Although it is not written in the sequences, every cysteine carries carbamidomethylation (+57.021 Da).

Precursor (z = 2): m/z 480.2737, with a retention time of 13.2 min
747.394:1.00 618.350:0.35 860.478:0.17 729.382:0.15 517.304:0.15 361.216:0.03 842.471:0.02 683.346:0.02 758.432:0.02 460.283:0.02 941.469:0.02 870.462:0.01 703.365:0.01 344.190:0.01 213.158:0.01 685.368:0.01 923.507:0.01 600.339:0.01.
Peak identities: {"213.16": "b2", "344.19": "y3-17", "361.22": "y3", "460.28": "y4", "517.30": "y5", "600.34": "y6-18", "618.35": "y6", "729.38": "y7-18", "747.39": "y7", "842.47": "y8-18", "860.48": "y8"}
Assignment: VIETGVVSR
How sure: 99%
PTMs: none
Elemental formula: C41H74N12O14
Precursor mass error: -12.4 ppm
Cleavages seen: 6 of 8
From protein: Importin subunit alpha (PDIGIT_LOCUS14396, A0A9W4UVN4)
Organism: Periconia digitata
Residues the ladder does not order: V7-R9

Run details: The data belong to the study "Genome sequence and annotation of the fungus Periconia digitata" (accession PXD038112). Sample from Periconia digitata. Conditions of this sample: strain: Y3 (CNCM I-4278); material: mycelium. Enzymatic digestion was performed using trypsin. The data come from timsTOF Pro.